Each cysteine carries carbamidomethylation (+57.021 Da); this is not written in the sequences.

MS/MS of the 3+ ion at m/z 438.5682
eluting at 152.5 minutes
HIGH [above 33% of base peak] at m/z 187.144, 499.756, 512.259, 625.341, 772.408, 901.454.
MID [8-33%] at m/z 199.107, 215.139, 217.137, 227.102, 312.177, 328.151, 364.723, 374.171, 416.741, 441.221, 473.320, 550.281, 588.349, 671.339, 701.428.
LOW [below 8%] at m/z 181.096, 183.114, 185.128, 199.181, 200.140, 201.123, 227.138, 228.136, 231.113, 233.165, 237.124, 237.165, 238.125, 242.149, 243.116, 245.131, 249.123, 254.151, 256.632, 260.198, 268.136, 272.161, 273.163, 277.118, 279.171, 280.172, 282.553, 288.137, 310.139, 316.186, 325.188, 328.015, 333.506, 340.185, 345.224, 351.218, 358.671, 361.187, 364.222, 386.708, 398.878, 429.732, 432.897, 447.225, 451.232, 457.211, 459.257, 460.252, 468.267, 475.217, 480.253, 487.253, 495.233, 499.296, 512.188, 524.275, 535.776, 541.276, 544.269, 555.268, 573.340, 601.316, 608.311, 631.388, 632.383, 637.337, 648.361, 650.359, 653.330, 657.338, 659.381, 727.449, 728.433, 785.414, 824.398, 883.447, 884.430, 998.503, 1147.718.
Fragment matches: [(312.177, "y2 +HR"), (441.221, "y3 +E"), (512.259, "y4 +A"), (256.632, "y4++"), (625.341, "y5 +L"), (772.408, "y6 +F"), (386.708, "y6++"), (901.454, "y7 +E"), (451.232, "y7++"), (998.503, "y8 +P"), (499.756, "y8++"), (333.506, "y8+++"), (550.281, "y9++ +T"), (215.139, "b2 +TL"), (316.186, "b3 +T"), (495.233, "y4-NH3"), (608.311, "y5-NH3"), (883.447, "y7-H2O"), (884.430, "y7-NH3"), (541.276, "y9-H2O++"), (524.275, "b5-H2O"), (671.339, "b6-H2O"), (187.144, "a2"), (181.096, "internal-TP-H2O"), (185.128, "internal-LA"), (199.107, "internal-TP"), (227.102, "internal-PE"), (249.123, "internal-EF-CO"), (277.118, "internal-EF"), (310.139, "internal-TPE-H2O"), (328.151, "internal-TPE"), (374.171, "internal-PEF"), (475.217, "internal-TPEF"), (487.253, "internal-PEFL")]
Hits: {"TLTPEFLAEHR": "99%"}
Calculated monoisotopic mass: 1312.6776 Da
Share of listed intensity explained: 70%
Bonds covered: 8 of 10
From protein: Choline-phosphate cytidylyltransferase A (PCYT1A, P49585)
Species: Homo sapiens
Order taken from the database: T1-L2, H10-R11

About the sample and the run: The sample was obtained from Homo sapiens. The sample: material: cell lysate tryptic digest; method: 1D RP UHPLC-MS/MS, 600 min gradient. Fragmentation: HCD.